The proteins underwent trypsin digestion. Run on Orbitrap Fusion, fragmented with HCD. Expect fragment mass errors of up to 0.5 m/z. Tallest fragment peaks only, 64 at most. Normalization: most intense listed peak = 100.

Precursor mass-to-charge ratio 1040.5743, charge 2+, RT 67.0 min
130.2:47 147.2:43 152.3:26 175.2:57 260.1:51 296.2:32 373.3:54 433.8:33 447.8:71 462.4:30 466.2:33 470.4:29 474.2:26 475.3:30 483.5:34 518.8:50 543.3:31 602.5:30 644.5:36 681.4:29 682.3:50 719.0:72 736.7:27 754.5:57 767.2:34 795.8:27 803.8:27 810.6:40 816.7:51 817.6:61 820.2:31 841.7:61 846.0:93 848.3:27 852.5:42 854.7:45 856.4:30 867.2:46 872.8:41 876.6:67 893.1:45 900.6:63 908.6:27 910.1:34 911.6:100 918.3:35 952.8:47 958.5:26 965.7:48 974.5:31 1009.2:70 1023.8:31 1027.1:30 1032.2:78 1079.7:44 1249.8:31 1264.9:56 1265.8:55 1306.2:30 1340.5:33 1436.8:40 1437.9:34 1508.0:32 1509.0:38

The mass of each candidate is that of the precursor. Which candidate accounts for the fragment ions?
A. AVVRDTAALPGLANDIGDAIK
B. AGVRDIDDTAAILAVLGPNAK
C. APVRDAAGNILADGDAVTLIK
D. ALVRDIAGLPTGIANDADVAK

APVRDAAGNILADGDAVTLIK, listed as C.

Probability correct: 99%
Labelled peaks:
- 147.2: y1
- 152.3: b2-NH3
- 260.1: y2
- 373.3: y3
- 474.2: y4
- 644.5: y6
- 681.4: b7
- 816.7: y8
- 852.5: b9
- 965.7: b10
- 1264.9: b13
- 1265.8: b13 M+1
- 1436.8: b15
- 1437.9: b15 M+1
- 1508.0: b16
- 1509.0: b16 M+1